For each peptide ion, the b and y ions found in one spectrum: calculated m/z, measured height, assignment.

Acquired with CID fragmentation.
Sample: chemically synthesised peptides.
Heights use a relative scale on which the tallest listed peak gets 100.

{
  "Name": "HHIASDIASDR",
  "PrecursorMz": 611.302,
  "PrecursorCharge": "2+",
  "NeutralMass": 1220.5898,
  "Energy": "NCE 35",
  "peak_mz": [175.119, 275.125, 281.153, 331.156, 377.178, 388.209, 448.215, 459.246, 524.246, 542.773, 546.278, 561.299, 661.305, 676.326, 763.358, 774.389, 834.395, 845.426, 947.479, 1047.485],
  "RelativeIntensity": [4, 26, 1, 1, 3, 9, 10, 3, 8, 68, 5, 28, 12, 3, 14, 1, 69, 1, 100, 5],
  "label": ["y(1)", "b(2)", "y(5)++", "b(6)++", "y(3)", "b(3)", "y(4)", "b(4)", "b(10)++", "y(10)++", "b(5)", "y(5)", "b(6)", "y(6)", "y(7)", "b(7)", "y(8)", "b(8)", "y(9)", "b(10)"]
}

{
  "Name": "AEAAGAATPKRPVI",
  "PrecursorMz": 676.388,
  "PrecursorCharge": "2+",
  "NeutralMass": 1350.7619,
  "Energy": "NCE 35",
  "peak_mz": [201.087, 231.170, 272.124, 328.223, 343.161, 400.183, 405.763, 441.282, 471.220, 476.801, 484.324, 505.311, 512.780, 540.830, 542.257, 561.307, 576.348, 610.841, 612.419, 640.870, 643.305, 709.472, 740.357, 810.520, 868.452, 881.557, 952.594, 1009.615, 1024.553, 1080.652, 1121.606, 1151.690, 1220.675, 1280.732],
  "RelativeIntensity": [4, 1, 10, 5, 3, 4, 2, 1, 10, 5, 13, 16, 3, 23, 8, 1, 57, 17, 5, 5, 9, 100, 1, 55, 1, 57, 13, 30, 18, 5, 1, 4, 1, 1],
  "label": ["b(2)", "y(2)", "b(3)", "y(3)", "b(4)", "b(5)", "y(7)++", "y(8)++", "b(6)", "y(9)++", "y(4)", "y(10)++", "b(11)++", "y(11)++", "b(7)", "b(12)++", "y(12)++", "b(13)++", "y(5)", "y(13)++", "b(8)", "y(6)", "b(9)", "y(7)", "b(10)", "y(8)", "y(9)", "y(10)", "b(11)", "y(11)", "b(12)", "y(12)", "b(13)", "y(13)"]
}

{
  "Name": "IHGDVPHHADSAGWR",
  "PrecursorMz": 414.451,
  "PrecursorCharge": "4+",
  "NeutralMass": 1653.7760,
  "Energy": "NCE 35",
  "peak_mz": [126.079, 175.119, 181.103, 209.614, 212.103, 245.132, 251.150, 252.798, 261.637, 288.648, 298.484, 300.475, 308.172, 310.164, 322.163, 346.162, 346.162, 360.505, 378.513, 378.693, 381.680, 389.516, 418.220, 423.199, 432.202, 447.222, 449.878, 450.210, 468.885, 482.741, 489.257, 494.229, 514.571, 518.739, 522.267, 540.255, 567.265, 576.289, 583.771, 616.800, 619.289, 619.320, 647.800, 674.313, 691.316, 702.824, 756.379, 762.353, 899.412],
  "RelativeIntensity": [1, 20, 2, 21, 1, 10, 18, 1, 1, 8, 1, 1, 1, 2, 2, 3, 3, 100, 19, 19, 10, 54, 33, 19, 9, 6, 2, 4, 33, 3, 16, 5, 23, 9, 9, 28, 18, 25, 96, 1, 10, 10, 5, 1, 1, 1, 2, 1, 1],
  "label": ["b(2)++", "y(1)", "y(2)++", "y(3)++", "b(4)++", "y(4)++", "b(2)", "b(7)+++", "b(5)++", "y(5)++", "b(8)+++", "y(8)+++", "b(3)", "b(6)++", "b(9)+++", "y(6)++", "y(9)+++", "b(10)+++", "y(10)+++", "b(7)++", "y(7)++", "b(11)+++", "y(3)", "b(4)", "b(13)+++", "b(8)++", "y(12)+++", "y(8)++", "y(13)+++", "b(9)++", "y(4)", "b(14)+++", "y(14)+++", "y(9)++", "b(5)", "b(10)++", "y(10)++", "y(5)", "b(11)++", "y(11)++", "b(12)++", "b(6)", "b(13)++", "y(12)++", "y(6)", "y(13)++", "b(7)", "y(7)", "y(8)"]
}

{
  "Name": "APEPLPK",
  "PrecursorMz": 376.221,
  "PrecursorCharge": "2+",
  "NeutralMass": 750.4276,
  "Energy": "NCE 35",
  "peak_mz": [147.113, 169.097, 244.166, 292.176, 298.140, 340.703, 357.250, 395.193, 454.302, 508.277, 583.345, 605.329, 680.398],
  "RelativeIntensity": [1, 7, 8, 1, 8, 100, 1, 1, 21, 5, 18, 1, 6],
  "label": ["y(1)", "b(2)", "y(2)", "y(5)++", "b(3)", "y(6)++", "y(3)", "b(4)", "y(4)", "b(5)", "y(5)", "b(6)", "y(6)"]
}

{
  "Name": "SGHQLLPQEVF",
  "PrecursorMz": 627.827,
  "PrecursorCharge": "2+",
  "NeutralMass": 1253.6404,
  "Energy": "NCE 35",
  "peak_mz": [262.135, 265.155, 282.120, 367.203, 394.197, 410.178, 431.233, 495.754, 522.256, 523.262, 545.288, 555.801, 584.311, 619.309, 636.346, 732.393, 733.399, 845.477, 861.458, 973.535, 990.500, 1089.569],
  "RelativeIntensity": [1, 3, 1, 1, 1, 1, 1, 21, 2, 9, 100, 1, 1, 53, 43, 5, 2, 1, 3, 1, 9, 2],
  "label": ["b(5)++", "y(2)", "b(3)", "b(7)++", "y(3)", "b(4)", "b(8)++", "b(9)++", "y(4)", "b(5)", "b(10)++", "y(9)++", "y(10)++", "y(5)", "b(6)", "y(6)", "b(7)", "y(7)", "b(8)", "y(8)", "b(9)", "b(10)"]
}

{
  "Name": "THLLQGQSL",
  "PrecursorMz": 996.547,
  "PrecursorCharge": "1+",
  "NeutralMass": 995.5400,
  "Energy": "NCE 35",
  "peak_mz": [347.193, 352.198, 404.214, 465.282, 532.273, 593.341, 645.357, 650.362, 758.441, 778.421, 865.453, 895.500],
  "RelativeIntensity": [1, 28, 1, 21, 17, 47, 26, 24, 30, 100, 88, 2],
  "label": ["y(3)", "b(3)", "y(4)", "b(4)", "y(5)", "b(5)", "y(6)", "b(6)", "y(7)", "b(7)", "b(8)", "y(8)"]
}

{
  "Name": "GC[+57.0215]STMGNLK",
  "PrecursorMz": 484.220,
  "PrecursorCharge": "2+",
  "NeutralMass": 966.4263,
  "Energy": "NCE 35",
  "peak_mz": [147.113, 216.134, 218.059, 260.197, 305.091, 332.178, 374.240, 406.139, 431.261, 455.710, 537.180, 562.302, 594.201, 663.349, 708.244, 750.381, 821.328],
  "RelativeIntensity": [3, 1, 29, 7, 7, 2, 4, 5, 27, 13, 8, 16, 1, 24, 7, 100, 6],
  "label": ["y(1)", "y(4)++", "b(2)", "y(2)", "b(3)", "y(6)++", "y(3)", "b(4)", "y(4)", "y(8)++", "b(5)", "y(5)", "b(6)", "y(6)", "b(7)", "y(7)", "b(8)"]
}

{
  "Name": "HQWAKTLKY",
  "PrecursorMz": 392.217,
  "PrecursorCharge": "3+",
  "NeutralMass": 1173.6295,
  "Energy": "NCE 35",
  "peak_mz": [182.081, 226.606, 262.658, 266.125, 310.176, 326.172, 326.705, 362.224, 423.260, 433.238, 452.204, 455.263, 497.285, 519.293, 523.241, 524.308, 651.336, 652.403, 723.440, 752.384, 865.468, 909.519],
  "RelativeIntensity": [62, 3, 13, 24, 15, 4, 8, 3, 12, 12, 11, 9, 100, 10, 46, 48, 15, 14, 1, 1, 9, 1],
  "label": ["y(1)", "b(3)++", "y(4)++", "b(2)", "y(2)", "b(5)++", "y(5)++", "y(6)++", "y(3)", "b(7)++", "b(3)", "y(7)++", "b(8)++", "y(8)++", "b(4)", "y(4)", "b(5)", "y(5)", "y(6)", "b(6)", "b(7)", "y(7)"]
}

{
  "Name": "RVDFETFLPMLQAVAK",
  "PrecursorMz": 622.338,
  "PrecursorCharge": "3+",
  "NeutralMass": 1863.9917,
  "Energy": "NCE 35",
  "peak_mz": [186.106, 218.150, 256.177, 315.203, 317.218, 324.161, 371.204, 374.685, 380.723, 388.255, 429.249, 448.219, 485.791, 504.761, 516.314, 518.272, 553.287, 559.326, 609.849, 629.398, 647.315, 674.371, 675.350, 747.905, 748.362, 760.439, 774.898, 805.418, 824.432, 854.953, 857.491, 895.431, 970.575, 1008.515, 1105.568, 1117.644, 1218.692, 1236.608, 1349.692, 1477.751],
  "RelativeIntensity": [1, 4, 1, 1, 2, 1, 1, 1, 1, 4, 56, 11, 14, 71, 6, 1, 5, 2, 2, 5, 2, 1, 7, 1, 7, 4, 5, 1, 19, 1, 100, 45, 4, 28, 1, 1, 1, 1, 1, 1],
  "label": ["b(3)++", "y(2)", "b(2)", "y(6)++", "y(3)", "b(5)++", "b(3)", "b(6)++", "y(7)++", "y(4)", "y(8)++", "b(7)++", "y(9)++", "b(8)++", "y(5)", "b(4)", "b(9)++", "y(10)++", "y(11)++", "y(6)", "b(5)", "y(12)++", "b(11)++", "y(13)++", "b(6)", "y(7)", "b(13)++", "y(14)++", "b(14)++", "y(15)++", "y(8)", "b(7)", "y(9)", "b(8)", "b(9)", "y(10)", "y(11)", "b(10)", "b(11)", "b(12)"]
}

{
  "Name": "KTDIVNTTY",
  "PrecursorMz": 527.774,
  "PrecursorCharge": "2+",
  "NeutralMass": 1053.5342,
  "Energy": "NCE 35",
  "peak_mz": [229.634, 279.168, 384.177, 458.261, 498.219, 557.329, 597.288, 671.372, 710.372, 772.420, 825.399, 873.468, 926.447],
  "RelativeIntensity": [1, 1, 7, 22, 21, 48, 15, 15, 1, 20, 1, 100, 1],
  "label": ["b(4)++", "b(5)++", "y(3)", "b(4)", "y(4)", "b(5)", "y(5)", "b(6)", "y(6)", "b(7)", "y(7)", "b(8)", "y(8)"]
}

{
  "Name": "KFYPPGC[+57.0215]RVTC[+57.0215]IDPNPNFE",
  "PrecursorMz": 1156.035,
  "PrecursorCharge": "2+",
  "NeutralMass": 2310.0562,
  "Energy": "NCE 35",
  "peak_mz": [409.172, 439.234, 506.225, 536.287, 553.284, 620.267, 633.340, 690.361, 717.320, 731.343, 740.365, 797.879, 811.359, 832.347, 846.405, 850.392, 888.396, 903.427, 936.922, 945.431, 1006.493, 1008.975, 1018.454, 1082.509, 1091.988, 1105.462, 1105.561, 1206.510, 1206.609, 1305.578, 1366.640, 1461.679, 1479.724, 1594.750, 1621.710, 1678.731, 1691.803, 1775.784, 1805.846, 1872.837, 1902.899],
  "RelativeIntensity": [1, 3, 20, 1, 4, 2, 1, 1, 47, 1, 1, 2, 1, 5, 1, 1, 3, 7, 38, 2, 2, 14, 7, 18, 10, 4, 4, 2, 2, 1, 1, 1, 8, 100, 1, 2, 1, 3, 6, 8, 1],
  "label": ["y(3)", "b(3)", "y(4)", "b(4)", "b(9)++", "y(5)", "b(5)", "b(6)", "y(6)", "y(12)++", "b(12)++", "b(13)++", "y(13)++", "y(7)", "b(14)++", "b(7)", "y(15)++", "b(15)++", "y(16)++", "y(8)", "b(8)", "b(17)++", "y(17)++", "b(18)++", "y(18)++", "y(9)", "b(9)", "y(10)", "b(10)", "y(11)", "b(11)", "y(12)", "b(12)", "b(13)", "y(13)", "y(14)", "b(14)", "y(15)", "b(15)", "y(16)", "b(16)"]
}

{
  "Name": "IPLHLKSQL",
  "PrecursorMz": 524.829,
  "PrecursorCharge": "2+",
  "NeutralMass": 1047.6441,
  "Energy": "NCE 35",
  "peak_mz": [211.144, 231.147, 238.147, 260.160, 324.228, 347.193, 351.737, 363.219, 395.253, 419.761, 459.282, 461.287, 468.287, 475.287, 574.371, 588.372, 702.466, 725.430, 789.498, 838.515, 917.557, 935.567],
  "RelativeIntensity": [6, 1, 1, 1, 3, 2, 1, 15, 1, 13, 12, 9, 100, 9, 8, 15, 8, 19, 1, 11, 1, 4],
  "label": ["b(2)", "b(4)++", "y(4)++", "y(2)", "b(3)", "y(3)", "b(6)++", "y(6)++", "b(7)++", "y(7)++", "b(8)++", "b(4)", "y(8)++", "y(4)", "b(5)", "y(5)", "b(6)", "y(6)", "b(7)", "y(7)", "b(8)", "y(8)"]
}

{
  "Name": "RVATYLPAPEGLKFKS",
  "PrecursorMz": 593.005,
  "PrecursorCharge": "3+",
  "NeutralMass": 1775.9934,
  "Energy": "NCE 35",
  "peak_mz": [191.110, 234.145, 255.158, 256.177, 296.166, 327.214, 340.211, 352.708, 381.213, 401.235, 428.262, 436.753, 453.258, 485.279, 488.777, 509.308, 537.303, 578.311, 591.325, 622.392, 634.854, 675.377, 679.414, 698.901, 704.409, 725.901, 761.419, 772.435, 801.462, 808.456, 810.953, 836.483, 872.499, 905.509, 969.552, 976.546, 1073.599, 1098.594, 1155.616, 1186.683, 1268.700, 1396.795],
  "RelativeIntensity": [1, 1, 1, 1, 1, 1, 2, 8, 2, 22, 4, 5, 86, 6, 1, 3, 61, 3, 1, 2, 1, 1, 11, 1, 100, 1, 1, 7, 5, 4, 1, 10, 52, 53, 1, 5, 16, 1, 1, 1, 1, 1],
  "label": ["y(3)++", "y(2)", "y(4)++", "b(2)", "b(5)++", "b(3)", "y(6)++", "b(6)++", "y(3)", "b(7)++", "b(4)", "b(8)++", "y(8)++", "b(9)++", "y(9)++", "y(4)", "y(10)++", "b(11)++", "b(5)", "y(5)", "b(12)++", "y(12)++", "y(6)", "b(13)++", "b(6)", "y(13)++", "y(14)++", "b(14)++", "b(7)", "y(7)", "y(15)++", "b(15)++", "b(8)", "y(8)", "b(9)", "y(9)", "y(10)", "b(10)", "b(11)", "y(11)", "b(12)", "b(13)"]
}